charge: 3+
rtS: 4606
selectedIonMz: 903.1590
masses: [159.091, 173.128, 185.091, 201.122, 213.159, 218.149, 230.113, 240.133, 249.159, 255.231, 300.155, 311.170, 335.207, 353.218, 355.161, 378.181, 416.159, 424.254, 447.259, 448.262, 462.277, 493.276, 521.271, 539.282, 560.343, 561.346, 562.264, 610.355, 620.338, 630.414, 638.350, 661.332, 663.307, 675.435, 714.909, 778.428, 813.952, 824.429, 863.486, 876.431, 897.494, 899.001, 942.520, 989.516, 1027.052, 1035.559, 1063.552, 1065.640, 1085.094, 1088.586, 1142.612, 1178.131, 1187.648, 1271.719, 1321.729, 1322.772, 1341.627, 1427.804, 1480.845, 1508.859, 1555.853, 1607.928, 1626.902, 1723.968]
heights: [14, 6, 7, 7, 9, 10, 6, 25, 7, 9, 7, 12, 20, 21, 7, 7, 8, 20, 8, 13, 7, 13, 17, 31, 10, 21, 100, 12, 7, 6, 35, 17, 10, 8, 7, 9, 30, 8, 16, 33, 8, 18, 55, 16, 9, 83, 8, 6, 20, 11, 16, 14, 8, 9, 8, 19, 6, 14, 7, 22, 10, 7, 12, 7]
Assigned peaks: 562.264 -> y5 | 1035.559 -> y19^2+ | 942.520 -> y18^2+ | 638.350 -> b6 | 539.282 -> b5 | 813.952 -> y15^2+ | 240.133 -> b2 | 353.218 -> b3 | 424.254 -> b4 | 335.207 -> b3-H2O | 1085.094 -> y20^2+ | 899.001 -> y17^2+ | 521.271 -> b5-H2O | 661.332 -> y6 | 863.486 -> y16^2+ | 1142.612 -> y21^2+ | 1178.131 -> y22^2+ | 159.091 -> immonium W | 1427.804 -> y13 | 610.355 -> a6 | 1626.902 -> y15 | 218.149 -> y2 | 1555.853 -> y14 | 1271.719 -> y11 | 1027.052 -> y19-NH3^2+ | 213.159 -> LV internal | 778.428 -> y14^2+ | 1063.552 -> b10-H2O | 416.159 -> PSC[+57.0215]A internal | 824.429 -> b7 | 620.338 -> b6-H2O | 185.091 -> PS internal | 378.181 -> y3 | 300.155 -> LAD internal | 201.122 -> y2-NH3
Suggested sequence: [-17.0265]-QKLADVWSAVAQGVEVRILVPSC[+57.0215]AK
Conf.: 0.99
Modifications: cyclisation to pyroglutamate on the N-terminus and carbamidomethylation on C23 | Molecular formula: C121H199N33O35S | Calculated mass: 2706.4527 Da | Cleavages seen: 16 of 24 | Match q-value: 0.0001 | Organism: Drosophila melanogaster | Residues the ladder does not order: Q1-K2, G13-V14, E15-L19, P21-S22, A24-K25

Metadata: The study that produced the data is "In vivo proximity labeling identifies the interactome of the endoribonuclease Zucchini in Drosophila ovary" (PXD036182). Biological source: Drosophila melanogaster. Sample conditions: material: ovary; genotype: transgenic Zucchini-TurboID; treatment: bait: Zucchini-TurboID; extract: streptavidin-enriched biotinylated peptides. The peptides result from digestion with trypsin. Instrument used: Orbitrap Eclipse. Fragmentation used: HCD.